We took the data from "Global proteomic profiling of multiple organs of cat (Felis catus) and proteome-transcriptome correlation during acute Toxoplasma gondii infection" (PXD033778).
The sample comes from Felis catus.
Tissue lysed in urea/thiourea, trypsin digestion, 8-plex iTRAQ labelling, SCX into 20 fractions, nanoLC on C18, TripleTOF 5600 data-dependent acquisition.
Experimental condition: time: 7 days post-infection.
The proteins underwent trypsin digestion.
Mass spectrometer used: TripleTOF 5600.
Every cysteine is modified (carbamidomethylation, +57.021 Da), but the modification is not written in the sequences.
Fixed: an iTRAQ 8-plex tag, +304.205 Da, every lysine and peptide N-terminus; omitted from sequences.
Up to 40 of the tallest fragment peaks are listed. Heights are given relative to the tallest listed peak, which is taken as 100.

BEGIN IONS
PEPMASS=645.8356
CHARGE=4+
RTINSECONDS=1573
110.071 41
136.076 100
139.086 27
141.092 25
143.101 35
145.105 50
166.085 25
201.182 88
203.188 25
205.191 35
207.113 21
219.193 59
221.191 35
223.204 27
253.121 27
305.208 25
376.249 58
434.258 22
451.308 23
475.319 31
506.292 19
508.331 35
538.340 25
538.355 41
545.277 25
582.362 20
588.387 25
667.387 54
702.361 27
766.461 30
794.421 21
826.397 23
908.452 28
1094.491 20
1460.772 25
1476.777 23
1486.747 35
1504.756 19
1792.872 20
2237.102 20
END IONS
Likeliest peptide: AVIHYRDDETM[Oxidation]YVESK - 99%
Modifications: oxidation on M11; Molecular formula: C99[13C]14H178N28[15N]2O36S; Calculated monoisotopic mass: 2579.3151 Da; Precursor error: -0.7 ppm; Bond coverage: 8 of 15; Neutral mass: 2579.313 Da; Residues whose order the peaks leave open: I3-E9, S15-K16
Interpreted peaks:
110.071	imm(H)
136.076	imm(Y)
376.249	b1
475.319	b2
538.355	y2
667.387	y3
702.361	b9++
766.461	y4
826.397	b11++
1476.777	a10
1486.747	b10-H2O
1504.756	b10